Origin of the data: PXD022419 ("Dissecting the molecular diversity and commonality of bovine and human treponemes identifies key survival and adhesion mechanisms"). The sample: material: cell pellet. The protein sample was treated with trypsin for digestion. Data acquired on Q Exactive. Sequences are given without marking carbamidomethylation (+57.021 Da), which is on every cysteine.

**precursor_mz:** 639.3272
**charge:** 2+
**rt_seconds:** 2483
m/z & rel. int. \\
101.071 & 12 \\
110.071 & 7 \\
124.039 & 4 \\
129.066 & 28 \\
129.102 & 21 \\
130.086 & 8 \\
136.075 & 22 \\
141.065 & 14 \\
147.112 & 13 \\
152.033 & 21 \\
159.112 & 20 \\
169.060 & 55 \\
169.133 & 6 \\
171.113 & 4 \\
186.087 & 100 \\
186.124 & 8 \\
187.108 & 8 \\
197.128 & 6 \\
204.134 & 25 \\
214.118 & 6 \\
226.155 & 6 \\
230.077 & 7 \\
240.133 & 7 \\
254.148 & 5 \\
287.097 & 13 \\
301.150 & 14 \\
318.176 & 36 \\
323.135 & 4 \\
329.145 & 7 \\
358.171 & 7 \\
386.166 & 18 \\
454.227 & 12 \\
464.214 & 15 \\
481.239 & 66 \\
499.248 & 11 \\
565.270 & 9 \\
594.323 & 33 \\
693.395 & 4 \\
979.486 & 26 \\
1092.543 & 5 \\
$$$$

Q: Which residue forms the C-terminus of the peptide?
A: Residue: lysine (K).

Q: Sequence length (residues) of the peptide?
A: 12 residues in total.

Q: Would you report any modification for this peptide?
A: No modification to report.

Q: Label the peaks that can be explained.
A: 101.071: imm(Q); 129.102: y1-H2O; 130.086: y1-NH3; 136.075: imm(Y); 147.112: y1; 169.060: b2-NH3; 171.113: int LG; 186.087: b2; 186.124: y2-H2O; 187.108: y2-NH3; 204.134: y2; 214.118: int NV; 230.077: int DN; 287.097: int GDN; 301.150: y3-NH3; 318.176: y3; 329.145: int DNV; 386.166: int GDNV; 464.214: y4-NH3; 481.239: y4; 594.323: y5; 693.395: y6; 979.486: y9

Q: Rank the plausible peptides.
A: GQLGDNVIYNGK
Estimated probability: 99%

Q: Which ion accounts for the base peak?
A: That's b2 at m/z 186.087, in other words the first 2 residues (GQ), charge 1+.

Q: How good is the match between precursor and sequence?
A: Theoretical m/z = 639.3279, thus error = -1.0 ppm.

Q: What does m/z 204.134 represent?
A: m/z 204.134 represents y2, namely the last 2 residues (GK), charge 1+.